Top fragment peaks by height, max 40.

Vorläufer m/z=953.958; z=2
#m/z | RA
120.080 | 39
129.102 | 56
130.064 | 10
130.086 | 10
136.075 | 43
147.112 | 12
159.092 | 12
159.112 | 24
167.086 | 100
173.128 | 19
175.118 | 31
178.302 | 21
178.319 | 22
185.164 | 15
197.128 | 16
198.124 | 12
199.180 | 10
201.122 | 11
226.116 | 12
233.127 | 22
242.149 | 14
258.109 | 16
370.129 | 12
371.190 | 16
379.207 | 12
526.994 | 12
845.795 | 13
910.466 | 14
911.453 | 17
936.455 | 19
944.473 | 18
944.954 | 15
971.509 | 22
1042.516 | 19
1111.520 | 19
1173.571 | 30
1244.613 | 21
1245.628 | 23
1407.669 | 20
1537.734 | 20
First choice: GAEIEYAMAYSKAAFER
Certainty: 0.90
Modifications: none; Formula: C85H127N21O27S; Share of listed intensity explained: 32%; Bonds covered: 8 of 16; Protein match: Myeloid-derived growth factor (MYDGF, Q969H8); Taxon: Homo sapiens; Neutral mass: 1905.901 Da; Order not shown by the fragments: G1-E3, Y10-E16
Peak assignments: 136.08 -> Y immonium; 120.08 -> F immonium; 175.12 -> y1; 1173.57 -> y10; 971.51 -> y8; 1244.61 -> y11; 1407.67 -> y12; 1042.52 -> y9; 258.11 -> b3; 371.19 -> b4; 944.95 -> precursor-H2O^2

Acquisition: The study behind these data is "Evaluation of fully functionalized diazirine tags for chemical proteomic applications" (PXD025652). Organism: Homo sapiens. The peptides result from digestion with trypsin. Precursors were fragmented using HCD; instrument: Orbitrap Fusion Lumos.